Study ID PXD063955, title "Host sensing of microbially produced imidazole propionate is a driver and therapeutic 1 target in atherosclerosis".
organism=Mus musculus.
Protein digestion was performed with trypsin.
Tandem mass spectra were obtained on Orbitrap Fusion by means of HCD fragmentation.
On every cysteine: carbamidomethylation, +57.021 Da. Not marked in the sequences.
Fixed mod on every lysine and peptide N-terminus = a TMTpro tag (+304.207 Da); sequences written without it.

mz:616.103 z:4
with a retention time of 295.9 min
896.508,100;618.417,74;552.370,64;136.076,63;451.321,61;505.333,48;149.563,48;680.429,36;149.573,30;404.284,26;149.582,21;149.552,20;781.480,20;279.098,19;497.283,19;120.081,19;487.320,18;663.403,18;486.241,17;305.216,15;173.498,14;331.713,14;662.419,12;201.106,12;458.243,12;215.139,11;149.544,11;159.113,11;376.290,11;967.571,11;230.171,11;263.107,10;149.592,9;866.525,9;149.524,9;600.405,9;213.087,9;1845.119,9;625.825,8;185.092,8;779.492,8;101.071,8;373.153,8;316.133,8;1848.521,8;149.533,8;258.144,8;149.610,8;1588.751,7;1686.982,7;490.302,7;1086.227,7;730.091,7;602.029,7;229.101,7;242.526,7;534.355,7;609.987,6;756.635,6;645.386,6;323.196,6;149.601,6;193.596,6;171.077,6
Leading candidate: VTLYDPMSGILTSVQTK
Conf.: confident, 99%
Modified residues: only the fixed ones | Elemental formula: C98[13C]14H187N21[15N]4O33S | Monoisotopic mass: 2460.3795 Da | Matched intensity: 66% | Cleavages seen: 11 of 16 | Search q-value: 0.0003 | Protein match: E3 ubiquitin-protein ligase NEDD4 (Nedd4, P46935) | Location: 105-121 | Residues the ladder does not order: P6-L11
Fragment annotation: 896.508 [b5], 618.417 [b3], 552.370 [y2], 136.076 [immonium Y], 451.321 [y1], 505.333 [b2], 680.429 [y3], 404.284 [b1], 781.480 [b4], 279.098 [internal YD], 487.320 [b2-18], 663.403 [y3-17], 486.241 [internal PMSGI], 305.216 [intact tag], 331.713 [y3-18(2+)], 662.419 [y3-18], 201.106 [internal PM-28], 215.139 [internal TL], 376.290 [a1], 967.571 [y6], 866.525 [y5], 600.405 [b3-18], 213.087 [internal DP], 185.092 [internal DP-28], 779.492 [y4], 101.071 [immonium Q], 373.153 [internal PMSG], 316.133 [internal PMS], 258.144 [internal SGI], 229.101 [internal PM], 534.355 [y2-18]